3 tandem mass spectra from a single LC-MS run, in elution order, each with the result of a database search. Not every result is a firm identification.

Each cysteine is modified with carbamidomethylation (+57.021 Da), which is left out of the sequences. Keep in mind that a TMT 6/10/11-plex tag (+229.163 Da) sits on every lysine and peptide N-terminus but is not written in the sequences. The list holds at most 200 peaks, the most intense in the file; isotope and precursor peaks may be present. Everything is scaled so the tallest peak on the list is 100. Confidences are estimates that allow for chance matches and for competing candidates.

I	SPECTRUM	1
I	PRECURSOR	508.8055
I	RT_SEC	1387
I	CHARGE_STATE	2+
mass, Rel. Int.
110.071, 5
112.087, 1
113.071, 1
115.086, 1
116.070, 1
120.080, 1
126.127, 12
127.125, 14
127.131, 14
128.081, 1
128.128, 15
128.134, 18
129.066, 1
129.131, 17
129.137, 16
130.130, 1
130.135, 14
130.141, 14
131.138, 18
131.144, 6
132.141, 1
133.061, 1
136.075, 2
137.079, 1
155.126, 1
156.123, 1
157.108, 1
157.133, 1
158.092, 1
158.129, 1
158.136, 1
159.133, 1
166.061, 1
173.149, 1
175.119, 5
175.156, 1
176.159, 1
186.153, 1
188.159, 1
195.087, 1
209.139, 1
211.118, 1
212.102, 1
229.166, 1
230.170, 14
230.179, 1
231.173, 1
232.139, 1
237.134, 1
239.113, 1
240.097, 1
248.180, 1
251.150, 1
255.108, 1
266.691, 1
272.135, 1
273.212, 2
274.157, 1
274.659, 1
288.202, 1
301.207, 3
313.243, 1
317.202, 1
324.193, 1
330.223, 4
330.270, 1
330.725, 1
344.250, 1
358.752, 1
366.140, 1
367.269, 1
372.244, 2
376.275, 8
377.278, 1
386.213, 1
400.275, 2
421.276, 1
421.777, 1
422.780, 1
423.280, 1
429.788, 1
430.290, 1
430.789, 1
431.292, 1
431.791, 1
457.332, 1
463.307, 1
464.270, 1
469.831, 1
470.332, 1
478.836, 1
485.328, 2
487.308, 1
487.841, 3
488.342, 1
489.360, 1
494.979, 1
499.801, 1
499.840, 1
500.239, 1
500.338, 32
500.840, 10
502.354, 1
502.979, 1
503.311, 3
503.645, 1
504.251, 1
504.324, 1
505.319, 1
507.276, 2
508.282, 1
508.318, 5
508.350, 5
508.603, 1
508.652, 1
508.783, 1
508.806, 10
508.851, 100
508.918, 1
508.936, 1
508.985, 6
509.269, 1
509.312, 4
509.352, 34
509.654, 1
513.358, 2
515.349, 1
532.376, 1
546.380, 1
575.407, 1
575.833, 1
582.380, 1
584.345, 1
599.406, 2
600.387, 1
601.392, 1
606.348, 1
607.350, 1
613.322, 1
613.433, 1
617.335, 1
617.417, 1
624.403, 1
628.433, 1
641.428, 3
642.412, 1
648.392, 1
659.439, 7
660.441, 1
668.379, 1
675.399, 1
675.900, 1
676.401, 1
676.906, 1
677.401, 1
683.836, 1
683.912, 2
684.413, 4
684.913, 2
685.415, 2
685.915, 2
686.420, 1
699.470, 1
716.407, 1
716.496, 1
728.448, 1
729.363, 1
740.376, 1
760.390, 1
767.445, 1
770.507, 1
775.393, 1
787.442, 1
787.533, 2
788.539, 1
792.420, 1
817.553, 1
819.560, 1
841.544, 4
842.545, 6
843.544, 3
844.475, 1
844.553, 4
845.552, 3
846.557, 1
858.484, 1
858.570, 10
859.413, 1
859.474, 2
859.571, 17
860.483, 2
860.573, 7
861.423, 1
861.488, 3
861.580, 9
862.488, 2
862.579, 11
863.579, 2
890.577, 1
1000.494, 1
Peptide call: AVSLAGGGR (more likely than not); alternatively AVSNLQR (less likely)
The evidence is split between these peptides.
Measured neutral mass: 1015.596 Da
Peak assignments (top candidate): 175.119: y1 | 232.139: y2 | 617.335: y7 | 716.407: y8 | 301.207: b1 | 400.275: b2 | 487.308: b3 | 600.387: b4 | 728.448: b6 | 157.108: y1-18 | 158.092: y1-17 | 272.135: y3-17 | 582.380: b4-18 | 273.212: a1 | 499.801: precursor-18^2 | 508.806: precursor^2 | 112.087: R-17 immonium | 230.170: whole tag | 126.127: tag reporter | 127.125: tag reporter | 127.131: tag reporter | 128.128: tag reporter | 128.134: tag reporter | 129.131: tag reporter | 129.137: tag reporter | 130.130: tag reporter | 130.135: tag reporter | 130.141: tag reporter | 131.138: tag reporter | 131.144: tag reporter | 132.141: tag reporter iso1 | 231.173: whole tag iso1 | 601.392: b4 iso1

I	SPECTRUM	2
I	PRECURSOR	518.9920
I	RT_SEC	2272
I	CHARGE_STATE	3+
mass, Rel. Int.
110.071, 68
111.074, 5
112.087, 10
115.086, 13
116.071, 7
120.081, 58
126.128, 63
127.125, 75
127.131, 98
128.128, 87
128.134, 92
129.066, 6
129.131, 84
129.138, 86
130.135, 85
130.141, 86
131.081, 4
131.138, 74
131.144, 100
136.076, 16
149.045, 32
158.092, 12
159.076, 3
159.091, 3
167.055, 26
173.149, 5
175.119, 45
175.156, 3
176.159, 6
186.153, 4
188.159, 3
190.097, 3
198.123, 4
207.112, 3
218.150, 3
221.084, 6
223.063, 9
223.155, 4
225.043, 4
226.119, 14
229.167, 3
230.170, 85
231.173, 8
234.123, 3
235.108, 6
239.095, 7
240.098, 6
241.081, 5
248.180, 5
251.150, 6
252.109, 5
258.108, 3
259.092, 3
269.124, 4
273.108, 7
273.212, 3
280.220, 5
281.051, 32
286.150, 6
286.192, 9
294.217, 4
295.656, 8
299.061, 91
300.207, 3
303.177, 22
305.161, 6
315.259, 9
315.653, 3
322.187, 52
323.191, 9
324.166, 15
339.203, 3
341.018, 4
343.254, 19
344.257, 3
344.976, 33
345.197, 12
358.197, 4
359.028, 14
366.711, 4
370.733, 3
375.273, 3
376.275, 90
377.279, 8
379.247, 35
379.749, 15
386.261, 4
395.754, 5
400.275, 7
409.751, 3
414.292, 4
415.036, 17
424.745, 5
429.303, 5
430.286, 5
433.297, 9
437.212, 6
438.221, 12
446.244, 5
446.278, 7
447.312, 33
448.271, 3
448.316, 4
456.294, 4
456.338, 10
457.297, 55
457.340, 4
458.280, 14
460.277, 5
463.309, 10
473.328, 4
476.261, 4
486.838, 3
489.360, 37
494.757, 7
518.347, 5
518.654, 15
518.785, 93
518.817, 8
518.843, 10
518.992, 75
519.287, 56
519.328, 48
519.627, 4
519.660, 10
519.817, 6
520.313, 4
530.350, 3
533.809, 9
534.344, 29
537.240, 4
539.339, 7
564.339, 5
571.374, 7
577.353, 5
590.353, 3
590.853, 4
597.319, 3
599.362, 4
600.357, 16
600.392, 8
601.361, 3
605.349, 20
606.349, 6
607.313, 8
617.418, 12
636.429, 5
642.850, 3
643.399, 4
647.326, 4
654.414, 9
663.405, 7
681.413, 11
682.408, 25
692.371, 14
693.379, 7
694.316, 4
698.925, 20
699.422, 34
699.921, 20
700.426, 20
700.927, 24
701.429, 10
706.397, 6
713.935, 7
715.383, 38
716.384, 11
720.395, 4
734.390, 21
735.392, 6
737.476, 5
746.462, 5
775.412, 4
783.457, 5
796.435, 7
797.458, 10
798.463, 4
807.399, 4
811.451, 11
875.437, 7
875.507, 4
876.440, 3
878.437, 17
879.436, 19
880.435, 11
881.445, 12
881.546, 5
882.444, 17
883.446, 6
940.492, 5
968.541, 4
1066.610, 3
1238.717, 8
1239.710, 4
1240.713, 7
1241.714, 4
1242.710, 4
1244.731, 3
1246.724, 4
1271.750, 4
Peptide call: KACTFIK (highly likely)
PTMs: only the fixed ones
Theoretical neutral mass: 1553.9572 Da
Mass error: -1.9 ppm
Cleavages seen: 5 of 6
Measured neutral mass: 1553.954 Da
Order not fixed by the main ion series: A2-C3
Peak assignments: 376.275: y1 | 489.360: y2 | 636.429: y3 | 737.476: y4 | 968.541: y6 | 294.217: b1^2 | 409.751: b3^2 | 460.277: b4^2 | 1066.610: b5 | 533.809: b5^2 | 590.353: b6^2 | 476.261: y6-17^2 | 518.992: precursor^3 | 120.081: F immonium | 230.170: whole tag | 126.128: tag reporter | 127.125: tag reporter | 127.131: tag reporter | 128.128: tag reporter | 128.134: tag reporter | 129.131: tag reporter | 129.138: tag reporter | 130.135: tag reporter | 130.141: tag reporter | 131.138: tag reporter | 131.144: tag reporter | 231.173: whole tag iso1 | 377.279: y1 iso1 | 519.328: precursor^3 iso1 | 519.660: precursor^3 iso2 | 590.853: b6^2 iso1
Apparently also in the isolation window: LAADDFR [z=2] - 175.119: y1 | 322.187: y2 | 414.292: b2 | 437.212: y3 | 600.357: b4 | 694.316: y6 | 715.383: b5

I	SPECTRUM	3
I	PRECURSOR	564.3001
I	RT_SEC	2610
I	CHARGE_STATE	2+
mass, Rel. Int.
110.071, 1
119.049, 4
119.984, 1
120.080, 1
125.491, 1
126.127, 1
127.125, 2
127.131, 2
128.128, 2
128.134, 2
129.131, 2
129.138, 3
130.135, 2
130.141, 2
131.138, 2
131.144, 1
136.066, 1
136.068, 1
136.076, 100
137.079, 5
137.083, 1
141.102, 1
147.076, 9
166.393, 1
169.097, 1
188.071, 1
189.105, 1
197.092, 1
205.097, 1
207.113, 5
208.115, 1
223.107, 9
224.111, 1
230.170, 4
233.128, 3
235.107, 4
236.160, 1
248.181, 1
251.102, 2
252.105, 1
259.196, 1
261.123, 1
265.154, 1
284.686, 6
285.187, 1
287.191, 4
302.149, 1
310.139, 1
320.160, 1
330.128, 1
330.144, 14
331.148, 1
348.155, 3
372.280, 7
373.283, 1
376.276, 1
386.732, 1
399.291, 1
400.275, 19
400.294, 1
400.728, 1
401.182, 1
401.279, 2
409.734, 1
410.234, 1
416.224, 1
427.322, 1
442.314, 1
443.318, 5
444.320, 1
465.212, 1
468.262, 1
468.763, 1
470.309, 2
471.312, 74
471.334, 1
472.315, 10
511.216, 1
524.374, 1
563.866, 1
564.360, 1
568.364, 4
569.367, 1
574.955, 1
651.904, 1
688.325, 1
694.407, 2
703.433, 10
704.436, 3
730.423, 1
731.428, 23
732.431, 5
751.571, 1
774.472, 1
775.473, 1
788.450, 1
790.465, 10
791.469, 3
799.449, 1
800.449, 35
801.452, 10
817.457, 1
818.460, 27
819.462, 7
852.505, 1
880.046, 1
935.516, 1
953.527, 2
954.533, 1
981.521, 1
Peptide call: GIAPYSYAG (almost certain)
PTMs: only the fixed ones
Theoretical neutral mass: 1126.5862 Da
Mass error: -0.5 ppm
Cleavages seen: 7 of 8
Measured neutral mass: 1126.586 Da
Order not fixed by the main ion series: A8-G9
Peak assignments: 147.076: y2 | 310.139: y3 | 287.191: b1 | 400.275: b2 | 471.312: b3 | 568.364: b4 | 731.428: b5 | 818.460: b6 | 981.521: b7 | 800.449: b6-18 | 259.196: a1 | 372.280: a2 | 443.318: a3 | 703.433: a5 | 790.465: a6 | 953.527: a7 | 141.102: AP-28 internal | 169.097: AP internal | 207.113: YA-28 internal | 223.107: YS-28 internal | 233.128: PY-28 internal | 235.107: YA internal | 251.102: YS internal | 261.123: PY internal | 330.144: PYS-18 internal | 348.155: PYS internal | 511.216: PYSY internal | 136.076: Y immonium | 230.170: whole tag | 126.127: tag reporter | 127.125: tag reporter | 127.131: tag reporter | 128.128: tag reporter | 128.134: tag reporter | 129.131: tag reporter | 129.138: tag reporter | 130.135: tag reporter | 130.141: tag reporter | 131.138: tag reporter | 131.144: tag reporter | 137.079: Y immonium iso1 | 208.115: YA-28 internal iso1 | 224.111: YS-28 internal iso1 | 252.105: YS internal iso1 | 331.148: PYS-18 internal iso1 | 373.283: a2 iso1 | 444.320: a3 iso1 | 472.315: b3 iso1 | 569.367: b4 iso1 | 704.436: a5 iso1 | 732.431: b5 iso1 | 791.469: a6 iso1 | 801.452: b6-18 iso1 | 819.462: b6 iso1 | 954.533: a7 iso1

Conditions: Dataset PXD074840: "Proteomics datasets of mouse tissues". Sample species: Mus musculus. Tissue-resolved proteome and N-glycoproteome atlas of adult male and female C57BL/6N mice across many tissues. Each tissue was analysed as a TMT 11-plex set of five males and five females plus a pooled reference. Sample conditions: strain: C57BL/6N; sex: male and female mixed in TMT set. Proteolysis: trypsin. Spectra were acquired by HCD fragmentation; the instrument was Orbitrap Exploris 240.